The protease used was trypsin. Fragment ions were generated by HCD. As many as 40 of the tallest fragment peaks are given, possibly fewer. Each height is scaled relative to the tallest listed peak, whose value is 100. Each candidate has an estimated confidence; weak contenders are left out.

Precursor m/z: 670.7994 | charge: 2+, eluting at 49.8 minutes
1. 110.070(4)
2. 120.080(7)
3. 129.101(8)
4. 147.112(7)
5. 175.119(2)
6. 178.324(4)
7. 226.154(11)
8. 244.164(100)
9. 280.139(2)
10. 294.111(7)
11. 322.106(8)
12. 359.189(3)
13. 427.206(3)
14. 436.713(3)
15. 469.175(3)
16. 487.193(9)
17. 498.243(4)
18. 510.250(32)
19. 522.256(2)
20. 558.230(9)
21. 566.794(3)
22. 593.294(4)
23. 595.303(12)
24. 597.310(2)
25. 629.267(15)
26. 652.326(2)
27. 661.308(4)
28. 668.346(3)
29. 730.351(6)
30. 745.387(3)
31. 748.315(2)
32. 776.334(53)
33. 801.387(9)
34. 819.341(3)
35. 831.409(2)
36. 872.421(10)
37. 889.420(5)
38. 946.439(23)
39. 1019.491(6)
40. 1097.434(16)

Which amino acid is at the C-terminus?
It is lysine (K).

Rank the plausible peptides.
#1 C[+47.9847]GIFAAHAYDPK, probability 0.90

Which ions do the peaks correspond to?
m/z 244.164: y2
m/z 510.250: y9(2+)
m/z 1097.434: b10
m/z 595.303: y11(2+)
m/z 226.154: y2-H2O
m/z 872.421: y8
m/z 801.387: y7
m/z 487.193: internal-HAYD
m/z 322.106: b3
m/z 129.101: y1-H2O
m/z 294.111: a3
m/z 147.112: y1
m/z 120.080: immonium F
m/z 730.351: y6
m/z 1019.491: y9
m/z 110.070: immonium H
m/z 593.294: y5
m/z 566.794: y10(2+)
m/z 427.206: internal-FAAH
m/z 436.713: y8(2+)
m/z 469.175: b4
m/z 359.189: y3
m/z 819.341: b8
m/z 522.256: y4
m/z 748.315: b7
m/z 280.139: internal-AAH

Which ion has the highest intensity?
That peak, m/z 244.164, is y2: the last 2 residues (PK), charge 1+.

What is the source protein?
asparagine synthase (glutamine-hydrolyzing) (Rt10032_c08g3473, A0A511KHW6, Rhodotorula toruloides), residues 27 to 38; it is shared, with other genes numbering 2.

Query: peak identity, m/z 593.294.
That's y5 at m/z 593.294, in other words the last 5 residues (AYDPK), charge 1+.

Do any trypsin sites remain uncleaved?
None present.